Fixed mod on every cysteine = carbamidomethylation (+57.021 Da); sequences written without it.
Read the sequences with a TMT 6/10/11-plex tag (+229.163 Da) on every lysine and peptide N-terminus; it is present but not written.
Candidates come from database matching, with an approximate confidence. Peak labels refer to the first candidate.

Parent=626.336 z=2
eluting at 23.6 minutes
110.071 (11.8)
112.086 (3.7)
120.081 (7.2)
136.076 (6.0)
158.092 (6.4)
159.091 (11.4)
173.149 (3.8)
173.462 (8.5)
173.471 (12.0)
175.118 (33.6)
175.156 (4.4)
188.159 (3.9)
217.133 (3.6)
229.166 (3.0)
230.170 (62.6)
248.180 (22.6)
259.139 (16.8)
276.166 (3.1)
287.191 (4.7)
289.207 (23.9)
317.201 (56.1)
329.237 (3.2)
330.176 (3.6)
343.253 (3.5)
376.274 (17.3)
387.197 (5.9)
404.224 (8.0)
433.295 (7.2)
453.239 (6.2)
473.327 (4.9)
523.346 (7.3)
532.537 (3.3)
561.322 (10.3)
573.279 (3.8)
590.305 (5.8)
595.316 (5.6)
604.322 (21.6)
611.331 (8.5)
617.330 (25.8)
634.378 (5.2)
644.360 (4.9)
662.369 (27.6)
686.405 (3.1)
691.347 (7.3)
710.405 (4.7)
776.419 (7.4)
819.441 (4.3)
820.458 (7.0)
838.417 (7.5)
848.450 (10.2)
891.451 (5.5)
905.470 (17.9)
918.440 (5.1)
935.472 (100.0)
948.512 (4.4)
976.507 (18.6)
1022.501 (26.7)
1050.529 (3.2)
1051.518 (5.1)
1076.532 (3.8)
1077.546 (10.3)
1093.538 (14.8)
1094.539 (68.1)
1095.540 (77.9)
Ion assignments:
y8: 935.472
tag ion: 230.170
b1: 317.201
y1: 175.118
b4: 662.369
p-H2O 2+: 617.330
a1: 289.207
b7: 976.507
b6: 905.470
y2-NH3: 259.139
imm W: 159.091
b3: 561.322
b8: 1077.546
b5: 848.450
y4: 404.224
y7: 838.417
y6: 691.347
imm F: 120.081
a5: 820.458
y1-NH3: 158.092
y4-NH3: 387.197
y5: 590.305
a4: 634.378
y8-NH3: 918.440
b4-H2O: 644.360
a7: 948.512
y5-NH3: 573.279
imm R-NH3: 112.086
y3-NH3: 330.176
y2: 276.166
Ranking:
* SPFTWGATR (0.99)
PTMs: only the fixed ones; Calculated monoisotopic mass: 1250.6611 Da; Matched intensity: 56%; Bond coverage: 8 of 8; Taxon: Chaetomium thermophilum; Measured neutral mass: 1250.657 Da

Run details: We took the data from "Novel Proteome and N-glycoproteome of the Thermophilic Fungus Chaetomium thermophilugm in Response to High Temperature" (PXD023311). The sample material stems from Thermochaetoides thermophila. Experimental condition: strain: CGMCC 3.17990; material: mycelium; medium: CCM medium; time: 3 days growth; temperature: 30, 50 and 55 °C mixed in one TMT set; fraction: 17. The digest was prepared with trypsin. Spectra were acquired by HCD fragmentation; the instrument was Q Exactive Plus.